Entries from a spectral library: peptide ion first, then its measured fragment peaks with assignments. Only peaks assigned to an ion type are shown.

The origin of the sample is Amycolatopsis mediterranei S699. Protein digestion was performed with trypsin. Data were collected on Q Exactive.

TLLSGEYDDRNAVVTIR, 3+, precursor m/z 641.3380
136.076	3	Y immonium
175.119	14	y1
187.144	100	a2
201.124	6	internal-LS
215.139	49	b2
328.222	2	b3
464.786	11	y8 2+
488.321	4	y4
522.301	16	y9 2+
579.813	2	y10 2+
661.343	8	y11 2+
661.845	8	y11 2+ isotope
754.378	28	y13 2+
788.889	6	y14-H2O 2+
789.374	2	y14-NH3 2+
797.895	79	y14 2+
845.424	8	y15-H2O 2+
854.437	99	y15 2+
Probability correct: 0.99

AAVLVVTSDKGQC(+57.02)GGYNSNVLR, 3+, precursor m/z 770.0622
175.119	24	y1
242.150	100	b3
284.196	14	internal-AVL
327.239	16	a4
355.233	60	b4
426.306	12	a5
454.302	34	b5
702.387	20	y6
726.856	22	y13 2+
784.362	16	y14 2+
827.884	26	y15 2+
878.407	64	y16 2+
919.422	17	y17-NH3 2+
922.474	11	y8
927.942	89	y17 2+
977.476	56	y18 2+
979.496	31	y9
1034.019	20	y19 2+
1139.529	27	y10
1324.613	42	y12
Probability correct: 0.99

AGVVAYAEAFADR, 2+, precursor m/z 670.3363
120.081	8	F immonium
136.075	14	Y immonium
143.118	8	internal-VA-CO
171.112	4	internal-VA
171.148	9	internal-VV-CO
175.119	39	y1
199.143	3	internal-VV
200.139	7	a3
207.113	2	internal-AY-CO
228.134	86	b3
235.107	4	internal-AY
256.166	7	internal-GVV
273.121	3	y2-NH3
290.146	4	y2
299.207	18	a4
327.204	20	b4
361.181	8	y3
370.246	13	a5
398.239	18	b5
508.251	13	y4
561.297	3	b6
579.289	26	y5
690.322	4	y6-H2O
708.330	37	y6
779.369	66	y7
942.431	89	y8
1013.469	100	y9
1112.536	30	y10
Probability correct: 0.99

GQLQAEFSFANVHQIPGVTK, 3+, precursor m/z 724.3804
155.080	5	internal-PG
169.060	28	b2-NH3
186.087	100	b2
230.150	6	y2-H2O
242.149	16	y5-H2O 2+
248.160	23	y2
254.148	15	internal-PGV
299.171	21	b3
329.145	4	internal-QAE
410.208	4	b4-NH3
501.302	81	y5
614.382	7	y6
742.445	5	y7
772.906	15	y14 2+
773.410	21	y14 2+ isotope
828.930	4	y15-NH3 2+
829.425	6	y15-NH3 2+ isotope
872.951	17	y16 2+
873.449	30	y16 2+ isotope
879.500	16	y8
928.470	5	y17-NH3 2+
1092.606	5	y10
1163.640	5	y11
Probability correct: 0.99

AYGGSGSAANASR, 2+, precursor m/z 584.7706
136.076	71	Y immonium
175.119	6	y1
207.113	100	a2
216.098	7	internal-GSA
235.107	23	b2
292.129	6	b3
447.227	8	y4
518.266	20	y5
589.301	24	y6
676.339	17	y7
733.359	40	y8
820.385	24	y9
877.408	10	y10
934.433	100	y11
Probability correct: 0.99